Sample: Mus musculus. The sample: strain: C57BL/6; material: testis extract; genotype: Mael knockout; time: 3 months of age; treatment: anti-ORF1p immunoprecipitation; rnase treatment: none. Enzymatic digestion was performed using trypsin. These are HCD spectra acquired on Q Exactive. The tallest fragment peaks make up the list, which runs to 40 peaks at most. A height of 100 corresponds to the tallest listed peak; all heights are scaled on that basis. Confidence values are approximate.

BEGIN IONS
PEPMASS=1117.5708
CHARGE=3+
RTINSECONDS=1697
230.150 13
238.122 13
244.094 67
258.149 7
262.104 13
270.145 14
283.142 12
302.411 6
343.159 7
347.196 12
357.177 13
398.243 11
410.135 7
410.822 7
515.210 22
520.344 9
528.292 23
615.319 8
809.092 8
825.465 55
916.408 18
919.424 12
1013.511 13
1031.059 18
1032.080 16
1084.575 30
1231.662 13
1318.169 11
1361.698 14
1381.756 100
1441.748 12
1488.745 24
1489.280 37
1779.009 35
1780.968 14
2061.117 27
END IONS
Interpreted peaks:
528.292 y5
615.319 y6
825.465 y8
1084.575 y11
1381.756 y14
1779.009 y18
2061.117 y21
1031.059 y21^2
1231.662 y25^2
1488.745 y31^2
262.104 b3
244.094 b3-H2O
357.177 b4-H2O
230.150 int(TK)
270.145 int(PAT)
283.142 int(PNA)
398.243 int(PATK)
515.210 int(PSASGD)
Best match: SSSLPSASGDSSNLPNAPATKPSIASTPLSPQAGR
Estimated confidence: very likely
Other candidates: none
Matched intensity: 69%; Backbone bonds with an ion: 10 of 34; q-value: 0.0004